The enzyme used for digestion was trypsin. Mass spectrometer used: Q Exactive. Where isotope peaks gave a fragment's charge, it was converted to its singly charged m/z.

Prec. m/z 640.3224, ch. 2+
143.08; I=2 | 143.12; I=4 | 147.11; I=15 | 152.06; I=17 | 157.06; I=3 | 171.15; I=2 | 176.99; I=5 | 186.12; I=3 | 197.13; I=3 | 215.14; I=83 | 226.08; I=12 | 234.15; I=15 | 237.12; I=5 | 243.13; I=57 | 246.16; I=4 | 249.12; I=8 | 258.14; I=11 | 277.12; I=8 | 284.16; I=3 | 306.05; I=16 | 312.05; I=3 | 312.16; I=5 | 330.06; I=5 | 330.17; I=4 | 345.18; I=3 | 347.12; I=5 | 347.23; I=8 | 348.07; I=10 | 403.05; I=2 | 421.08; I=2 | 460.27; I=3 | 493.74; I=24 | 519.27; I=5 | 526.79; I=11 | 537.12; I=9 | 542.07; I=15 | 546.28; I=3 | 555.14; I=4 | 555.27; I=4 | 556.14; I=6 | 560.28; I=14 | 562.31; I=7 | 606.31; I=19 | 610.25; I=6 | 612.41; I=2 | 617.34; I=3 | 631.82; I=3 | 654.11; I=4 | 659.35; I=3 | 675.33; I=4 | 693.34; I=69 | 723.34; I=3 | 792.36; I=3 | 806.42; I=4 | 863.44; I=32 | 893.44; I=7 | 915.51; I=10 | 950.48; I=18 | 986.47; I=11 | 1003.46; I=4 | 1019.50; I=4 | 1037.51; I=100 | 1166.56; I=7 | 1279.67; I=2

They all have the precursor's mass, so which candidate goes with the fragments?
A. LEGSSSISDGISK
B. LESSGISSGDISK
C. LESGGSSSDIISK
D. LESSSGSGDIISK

The answer is B, LESSGISSGDISK. In terms of matched b and y ions, the counts are 10 for A, 13 for B, 9 for C and 9 for D.

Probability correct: 0.99
Annotation: 1037.51 (y11), 215.14 (a2), 693.34 (y7), 243.13 (b2), 863.44 (y9), 606.31 (y6), 950.48 (y10), 147.11 (y1), 234.15 (y2), 258.14 (int(SGI)), 347.23 (y3), 1166.56 (y12), 347.12 (int(SSGD)), 312.16 (b3-H2O), 519.27 (y5), 675.33 (y7-H2O), 330.17 (b3), 1019.50 (y11-H2O), 806.42 (y8), 345.18 (int(SSGI))